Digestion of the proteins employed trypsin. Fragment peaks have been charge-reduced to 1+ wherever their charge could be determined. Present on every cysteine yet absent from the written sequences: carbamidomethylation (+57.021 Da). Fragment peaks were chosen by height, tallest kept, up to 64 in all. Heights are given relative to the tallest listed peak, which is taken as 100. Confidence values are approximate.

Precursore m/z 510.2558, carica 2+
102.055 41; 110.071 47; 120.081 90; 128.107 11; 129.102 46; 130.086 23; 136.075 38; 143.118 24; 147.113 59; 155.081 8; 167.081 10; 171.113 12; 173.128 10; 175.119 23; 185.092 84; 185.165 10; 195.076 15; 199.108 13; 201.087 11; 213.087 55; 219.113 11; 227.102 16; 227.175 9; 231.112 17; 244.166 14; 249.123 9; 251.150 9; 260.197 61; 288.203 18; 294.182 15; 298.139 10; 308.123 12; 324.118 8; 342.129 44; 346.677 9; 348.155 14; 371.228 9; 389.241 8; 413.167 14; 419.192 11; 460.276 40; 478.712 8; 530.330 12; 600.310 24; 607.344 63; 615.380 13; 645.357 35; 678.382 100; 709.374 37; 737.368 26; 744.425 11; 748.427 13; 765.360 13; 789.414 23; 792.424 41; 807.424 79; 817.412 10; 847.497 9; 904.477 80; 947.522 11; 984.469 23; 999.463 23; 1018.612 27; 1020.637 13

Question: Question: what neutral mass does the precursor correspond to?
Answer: In daltons, 1018.497, from (m/z − 1.00728) × 2.

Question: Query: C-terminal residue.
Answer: Lysine, written K.

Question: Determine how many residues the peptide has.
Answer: It contains 9 residues.

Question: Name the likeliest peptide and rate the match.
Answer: DPEAFAELK (99%)

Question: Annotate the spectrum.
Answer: 102.055 is Imm-E; 120.081 is Imm-F; 129.102 is y1-18; 130.086 is y1-17; 147.113 is y1; 185.092 is a2; 195.076 is b2-18; 199.108 is internal-PE-28; 201.087 is internal-EA; 213.087 is b2; 219.113 is internal-AF; 227.102 is internal-PE; 260.197 is y2; 298.139 is internal-PEA; 324.118 is b3-18; 342.129 is b3; 348.155 is internal-EAF; 371.228 is y3-18; 389.241 is y3; 413.167 is b4; 419.192 is internal-EAFA; 460.276 is y4; 607.344 is y5; 678.382 is y6; 789.414 is y7-18; 807.424 is y7; 904.477 is y8

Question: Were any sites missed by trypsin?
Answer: No missed sites.

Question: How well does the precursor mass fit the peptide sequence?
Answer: Using the theoretical m/z of 510.2558, one obtains an error of -0.1 ppm.